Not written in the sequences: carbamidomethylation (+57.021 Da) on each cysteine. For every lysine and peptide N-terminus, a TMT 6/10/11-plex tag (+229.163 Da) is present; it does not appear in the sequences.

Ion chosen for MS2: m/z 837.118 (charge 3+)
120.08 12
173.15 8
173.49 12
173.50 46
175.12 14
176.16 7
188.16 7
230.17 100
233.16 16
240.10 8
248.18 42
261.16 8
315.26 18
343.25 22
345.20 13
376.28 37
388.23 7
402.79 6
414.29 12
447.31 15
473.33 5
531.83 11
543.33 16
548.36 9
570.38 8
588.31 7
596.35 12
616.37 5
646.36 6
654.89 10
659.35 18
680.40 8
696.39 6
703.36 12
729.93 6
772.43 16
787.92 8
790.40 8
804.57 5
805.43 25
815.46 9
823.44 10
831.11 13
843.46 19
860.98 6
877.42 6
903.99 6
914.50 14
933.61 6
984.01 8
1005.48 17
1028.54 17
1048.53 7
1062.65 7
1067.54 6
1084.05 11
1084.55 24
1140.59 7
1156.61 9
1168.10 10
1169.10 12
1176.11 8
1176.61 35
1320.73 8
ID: IAECSSQLAEEEEKAK
Probability: 0.99
PTMs: only the fixed ones; Molecular formula: C98[13C]12H184N23[15N]3O37S; Monoisotopic mass: 2508.3350 Da; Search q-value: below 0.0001
Marked peaks:
- y1, 376.28
- y2, 447.31
- y3, 804.57
- y3²⁺, 402.79
- y4, 933.61
- y5, 1062.65
- y5²⁺, 531.83
- y6²⁺, 596.35
- y7, 1320.73
- y8²⁺, 696.39
- y12²⁺, 903.99
- y13²⁺, 984.01
- y14²⁺, 1048.53
- y15²⁺, 1084.05
- b1, 343.25
- b2, 414.29
- b3, 543.33
- b4, 703.36
- b5, 790.40
- b6, 877.42
- b7, 1005.48
- b15²⁺, 1067.54
- a1, 315.26
- precursor-H2O³⁺, 831.11
- whole tag, 230.17
- y15²⁺ isotope, 1084.55

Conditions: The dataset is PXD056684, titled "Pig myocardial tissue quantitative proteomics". The sample originates from Sus scrofa domesticus. Recorded for this sample: strain: Large White; material: myocardial tissue. Digestion was done with trypsin. For these measurements the instrument was Orbitrap Fusion and fragmentation was done by HCD.